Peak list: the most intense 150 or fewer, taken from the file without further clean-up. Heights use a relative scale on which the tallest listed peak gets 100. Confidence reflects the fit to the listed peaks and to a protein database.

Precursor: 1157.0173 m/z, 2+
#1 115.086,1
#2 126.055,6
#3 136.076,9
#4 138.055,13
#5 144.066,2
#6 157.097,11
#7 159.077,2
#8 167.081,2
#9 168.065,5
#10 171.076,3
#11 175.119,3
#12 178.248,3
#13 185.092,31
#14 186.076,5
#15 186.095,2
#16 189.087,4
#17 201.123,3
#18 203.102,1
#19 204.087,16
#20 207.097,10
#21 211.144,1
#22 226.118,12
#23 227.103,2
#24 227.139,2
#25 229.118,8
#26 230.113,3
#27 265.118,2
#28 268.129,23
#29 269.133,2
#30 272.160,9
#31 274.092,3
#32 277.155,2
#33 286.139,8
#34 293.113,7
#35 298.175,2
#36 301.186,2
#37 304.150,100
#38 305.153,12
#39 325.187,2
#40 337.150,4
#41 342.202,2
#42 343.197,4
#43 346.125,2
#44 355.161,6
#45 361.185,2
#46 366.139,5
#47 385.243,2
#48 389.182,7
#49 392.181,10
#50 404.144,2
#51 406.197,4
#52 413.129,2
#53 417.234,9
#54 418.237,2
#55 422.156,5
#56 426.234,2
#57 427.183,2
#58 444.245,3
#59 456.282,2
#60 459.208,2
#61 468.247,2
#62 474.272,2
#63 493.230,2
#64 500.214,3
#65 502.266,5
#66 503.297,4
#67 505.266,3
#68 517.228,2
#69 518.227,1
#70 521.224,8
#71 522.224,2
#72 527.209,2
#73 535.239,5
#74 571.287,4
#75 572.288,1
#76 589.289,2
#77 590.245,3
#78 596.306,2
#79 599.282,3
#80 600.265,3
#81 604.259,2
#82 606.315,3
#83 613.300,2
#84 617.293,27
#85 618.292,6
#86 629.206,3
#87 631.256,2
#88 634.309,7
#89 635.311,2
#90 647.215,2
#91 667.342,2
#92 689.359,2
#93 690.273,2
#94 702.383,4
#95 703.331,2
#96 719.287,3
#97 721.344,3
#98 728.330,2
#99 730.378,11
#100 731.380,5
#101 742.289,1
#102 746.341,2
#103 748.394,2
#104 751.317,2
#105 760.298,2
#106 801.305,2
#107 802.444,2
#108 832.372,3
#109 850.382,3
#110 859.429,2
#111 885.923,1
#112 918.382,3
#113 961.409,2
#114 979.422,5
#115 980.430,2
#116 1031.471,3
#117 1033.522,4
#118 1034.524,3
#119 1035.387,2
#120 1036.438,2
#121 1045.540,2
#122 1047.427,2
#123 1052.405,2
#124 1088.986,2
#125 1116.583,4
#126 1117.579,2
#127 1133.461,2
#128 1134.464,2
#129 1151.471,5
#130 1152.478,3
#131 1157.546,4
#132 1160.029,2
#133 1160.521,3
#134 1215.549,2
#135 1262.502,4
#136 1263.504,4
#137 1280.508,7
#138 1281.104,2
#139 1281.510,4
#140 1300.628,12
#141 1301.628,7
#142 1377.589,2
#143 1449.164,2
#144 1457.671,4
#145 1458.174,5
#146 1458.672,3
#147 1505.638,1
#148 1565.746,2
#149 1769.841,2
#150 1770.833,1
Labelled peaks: y2 207.097; y3 304.150; y4 417.234; y9 1033.522; b2 229.118; b3 392.181; b4 521.224; b5 634.309; b6 721.344; b7 850.382; b8 979.422; b9 1036.438; b10 1151.471; b11 1280.508; b13 1505.638; y2-H2O 189.087; y3-H2O 286.139; b6-H2O 703.331; b7-H2O 832.372; b8-H2O 961.409; b10-H2O 1133.461; b11-H2O 1262.502; a2 201.123; a4 493.230; a5 606.315; internal-LPS 298.175; internal-EPQ-H2O 337.150; internal-LDL 342.202; internal-SEE 346.125; internal-EPQ 355.161; internal-PQY 389.182; internal-EYE-H2O 404.144; internal-YEL 406.197; internal-EYE 422.156; internal-ELSE 459.208; internal-PQYL 502.266; internal-YLDL 505.266; internal-EPQY 518.227; internal-EYEL 535.239; internal-PQYLD 617.293; internal-PQYLDL 730.378; immonium Y 136.076; y3 13C 305.153; y4 13C 418.237; b4 13C 522.224; internal-PQYLD 13C 618.292; b5 13C 635.311; internal-PQYLDL 13C 731.380; b8 13C 980.430; y9 13C 1034.524; b10-H2O 13C 1134.464; b10 13C 1152.478; b11-H2O 13C 1263.504; b11 13C 1281.510
ID: VEYELSEEGDEPQYLDLPST [confident]
Molecular formula: C101H149N21O41
Monoisotopic mass: 2312.0220 Da
Precursor mass error: -0.8 ppm
Share of listed intensity explained: 51%
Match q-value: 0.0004
Taxon: Homo sapiens
Termini: one end was not made by the enzyme
Residues whose order the peaks leave open: V1-E2, P12-Q13, Y14-D16, S19-T20

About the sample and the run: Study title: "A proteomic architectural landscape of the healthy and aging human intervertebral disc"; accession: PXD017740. Sampled organism(s): Homo sapiens. Experimental condition: material: intervertebral disc; extract: 4M guanidine hydrochloride extract, tryptic peptides; fraction: high pH reversed-phase fraction 2. Protein digestion was performed with trypsin. Which instrument and fragmentation? Orbitrap Fusion Lumos and HCD.